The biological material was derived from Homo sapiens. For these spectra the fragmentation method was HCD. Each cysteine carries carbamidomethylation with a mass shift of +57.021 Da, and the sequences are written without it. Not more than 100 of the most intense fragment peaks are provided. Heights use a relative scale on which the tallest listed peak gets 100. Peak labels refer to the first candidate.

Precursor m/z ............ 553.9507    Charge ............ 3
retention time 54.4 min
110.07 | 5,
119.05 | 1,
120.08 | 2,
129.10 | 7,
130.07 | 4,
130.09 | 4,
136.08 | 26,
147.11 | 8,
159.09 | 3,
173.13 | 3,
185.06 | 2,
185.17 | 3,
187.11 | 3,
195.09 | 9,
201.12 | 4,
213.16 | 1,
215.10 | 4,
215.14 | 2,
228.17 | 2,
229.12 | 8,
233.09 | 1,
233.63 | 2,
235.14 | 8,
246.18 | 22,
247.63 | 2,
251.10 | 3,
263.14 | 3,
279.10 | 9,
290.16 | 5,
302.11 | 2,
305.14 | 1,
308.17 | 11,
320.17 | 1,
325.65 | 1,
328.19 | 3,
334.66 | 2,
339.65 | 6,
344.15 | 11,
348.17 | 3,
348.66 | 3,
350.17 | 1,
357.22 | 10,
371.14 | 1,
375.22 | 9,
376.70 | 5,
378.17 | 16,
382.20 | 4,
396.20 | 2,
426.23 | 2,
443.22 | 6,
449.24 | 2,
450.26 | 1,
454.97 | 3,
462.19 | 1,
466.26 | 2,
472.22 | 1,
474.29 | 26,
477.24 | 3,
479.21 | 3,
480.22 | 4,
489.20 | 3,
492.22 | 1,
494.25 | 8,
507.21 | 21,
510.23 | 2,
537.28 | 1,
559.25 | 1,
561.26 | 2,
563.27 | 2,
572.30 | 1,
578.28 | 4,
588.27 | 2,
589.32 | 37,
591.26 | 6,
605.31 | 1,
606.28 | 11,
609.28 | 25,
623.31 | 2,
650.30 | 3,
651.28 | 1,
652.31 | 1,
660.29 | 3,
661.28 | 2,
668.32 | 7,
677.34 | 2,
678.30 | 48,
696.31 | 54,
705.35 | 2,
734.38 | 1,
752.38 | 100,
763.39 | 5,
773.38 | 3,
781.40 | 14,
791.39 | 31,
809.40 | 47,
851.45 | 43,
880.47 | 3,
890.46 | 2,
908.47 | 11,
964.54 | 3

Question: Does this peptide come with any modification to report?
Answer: None to report.

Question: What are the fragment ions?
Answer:
* 147.11 = y1 +K
* 246.18 = y2 +V
* 375.22 = y3 +E
* 474.29 = y4 +V
* 589.32 = y5 +D
* 752.38 = y6 +Y
* 376.70 = y6 2+
* 851.45 = y7 +V
* 426.23 = y7 2+
* 964.54 = y8 +L
* 195.09 = b2 +HG
* 308.17 = b3 +L
* 494.25 = b4 +W
* 247.63 = b4 2+
* 609.28 = b5 +D
* 305.14 = b5 2+
* 696.31 = b6 +S
* 348.66 = b6 2+
* 809.40 = b7 +L
* 908.47 = b8 +V
* 129.10 = y1-H2O
* 130.09 = y1-NH3
* 228.17 = y2-H2O
* 357.22 = y3-H2O
* 572.30 = y5-NH3
* 290.16 = b3-H2O
* 678.30 = b6-H2O
* 339.65 = b6-H2O 2+
* 791.39 = b7-H2O
* 396.20 = b7-H2O 2+
* 890.46 = b8-H2O
* 466.26 = a4
* 668.32 = a6
* 781.40 = a7
* 880.47 = a8
* 173.13 = internal SL-CO
* 185.17 = internal LV-CO
* 187.11 = internal DV-CO
* 201.12 = internal SL
* 213.16 = internal LV
* 215.10 = internal DV
* 229.12 = internal VE
* 235.14 = internal VY-CO
* 251.10 = internal YD-CO
* 263.14 = internal VY
* 279.10 = internal YD
* 302.11 = internal WD
* 328.19 = internal VEV
* 344.15 = internal DVE
* 378.17 = internal VYD
* 443.22 = internal DVEV
* 472.22 = internal GLWD
* 477.24 = internal VYDV
* 507.21 = internal YDVE
* 110.07 = imm(H)
* 136.08 = imm(Y)
* 159.09 = imm(W)

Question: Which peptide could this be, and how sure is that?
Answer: HGLWDSLVYDVEVK (prob. 0.99)

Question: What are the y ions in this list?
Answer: y1, y2, y3, y4, y5, y6, y7 and y8.

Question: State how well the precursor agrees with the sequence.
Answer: Using the theoretical m/z of 553.9508, one obtains an error of -0.1 ppm.